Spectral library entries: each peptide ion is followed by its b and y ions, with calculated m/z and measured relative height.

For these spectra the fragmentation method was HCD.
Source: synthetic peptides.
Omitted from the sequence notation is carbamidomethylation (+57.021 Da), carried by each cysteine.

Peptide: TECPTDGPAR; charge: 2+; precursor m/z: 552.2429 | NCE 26
175.119  1.0 "y1+"
231.098  24.0 "b2+"
343.209  1.0 "y3+"
357.182  5.0 "y7++"
391.128  27.0 "b3+"
400.230  11.0 "y4+"
437.198  100.0 "y8++"
501.719  2.0 "y9++"
515.257  3.0 "y5+"
616.305  3.0 "y6+"
704.256  2.0 "b6+"
713.358  70.0 "y7+"
873.388  29.0 "y8+"

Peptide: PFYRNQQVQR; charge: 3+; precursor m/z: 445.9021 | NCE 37
175.119  34.0 "y1+"
245.128  5.0 "b2+"
282.650  1.0 "b4++"
303.178  11.0 "y2+"
402.246  13.0 "y3+"
403.701  1.0 "b6++"
464.757  7.0 "y7++"
530.305  9.0 "y4+"
546.289  51.0 "y8++"
581.294  4.0 "b9++"
619.823  100.0 "y9++"
658.363  7.0 "y5+"
678.336  2.0 "b5+"
772.406  18.0 "y6+"
806.394  2.0 "b6+"

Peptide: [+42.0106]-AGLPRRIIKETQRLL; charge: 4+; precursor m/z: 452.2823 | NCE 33
132.102  5.0 "y1+"
245.186  4.0 "y2+"
347.211  4.0 "b6++"
392.912  8.0 "b10+++"
401.287  12.0 "y3+"
508.323  7.0 "y12+++"
521.314  21.0 "b13+++"
524.343  24.0 "b9++"
529.346  27.0 "y4+"
565.025  100.0 "y14+++"
588.864  8.0 "b10++"
630.393  22.0 "y5+"
759.436  7.0 "y6+"
887.531  4.0 "y7+"

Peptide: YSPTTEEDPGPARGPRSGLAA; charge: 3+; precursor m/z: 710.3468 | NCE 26
251.103  11.4 "b2+"
603.839  100.0 "y13++"
661.352  4.3 "y14++"
725.873  5.7 "y15++"
790.395  8.6 "y16++"
840.919  18.6 "y17++"
891.442  11.4 "y18++"
939.969  28.6 "y19++"
983.485  2.9 "y20++"

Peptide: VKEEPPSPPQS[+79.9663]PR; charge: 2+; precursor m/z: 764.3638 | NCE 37
175.119  26.0 "y1+"
228.171  27.0 "b2+"
272.172  100.0 "y2+"
357.213  28.0 "b3+"
381.171  16.0 "y6++"
486.256  16.0 "b4+"
521.740  36.0 "y9++"
583.309  6.0 "b5+"
664.281  9.0 "y5+"
714.830  6.0 "y12++"
761.334  36.0 "y6+"
767.393  9.0 "b7+"
1042.472  44.0 "y9+"

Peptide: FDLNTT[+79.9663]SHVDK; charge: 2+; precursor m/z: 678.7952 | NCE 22
147.113  11.0 "y1+"
262.140  24.0 "y2+"
263.103  31.0 "b2+"
361.208  12.0 "y3+"
376.187  18.0 "b3+"
490.230  36.0 "b4+"
491.206  8.0 "y8++"
498.267  11.0 "y4+"
547.748  100.0 "y9++"
585.299  16.0 "y5+"
591.277  8.0 "b5+"
605.261  23.0 "y10++"
766.313  15.0 "y6+"
867.361  24.0 "y7+"
981.404  44.0 "y8+"
996.382  7.0 "b8+"
1094.488  19.0 "y9+"
1095.451  23.0 "b9+"
1209.515  7.0 "y10+"
1210.478  11.0 "b10+"

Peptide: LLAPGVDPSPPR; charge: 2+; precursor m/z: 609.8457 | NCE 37
175.119  2.0 "y1+"
227.175  28.0 "b2+"
272.172  1.0 "y2+"
298.213  3.0 "b3+"
369.224  5.0 "y3+"
456.257  2.0 "y4+"
461.243  19.0 "y9++"
496.762  3.0 "y10++"
553.309  100.0 "y5+"
668.336  12.0 "y6+"
767.405  3.0 "y7+"
824.426  15.0 "y8+"
921.479  29.0 "y9+"
992.516  9.0 "y10+"
1105.600  1.0 "y11+"

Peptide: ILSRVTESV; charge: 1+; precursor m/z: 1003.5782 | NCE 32
227.175  32.0 "b2+"
314.207  7.0 "b3+"
470.309  60.0 "b4+"
569.377  19.0 "b5+"
670.425  9.0 "b6+"
690.378  12.0 "y6+"
777.410  12.0 "y7+"
799.467  100.0 "b7+"
886.499  47.0 "b8+"

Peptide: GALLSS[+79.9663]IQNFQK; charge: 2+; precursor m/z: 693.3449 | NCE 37
129.066  10.0 "b2+"
147.113  22.0 "y1+"
242.150  100.0 "b3+"
275.171  15.0 "y2+"
355.234  7.0 "b4+"
422.240  26.0 "y3+"
442.266  2.0 "b5+"
536.283  38.0 "y4+"
629.316  5.0 "y10++"
664.341  26.0 "y5+"
777.425  14.0 "y6+"
944.424  5.0 "y7+"
1031.456  6.0 "y8+"

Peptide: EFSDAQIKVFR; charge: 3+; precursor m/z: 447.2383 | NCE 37
175.119  31.0 "y1+"
275.179  4.0 "y4++"
322.187  31.0 "y2+"
331.721  3.0 "y5++"
395.750  3.0 "y6++"
421.256  58.0 "y3+"
431.269  27.0 "y7++"
488.782  10.0 "y8++"
532.298  19.0 "y9++"
549.351  100.0 "y4+"
662.435  87.0 "y5+"
790.493  22.0 "y6+"
861.531  17.0 "y7+"
976.557  4.0 "y8+"
1063.589  2.0 "y9+"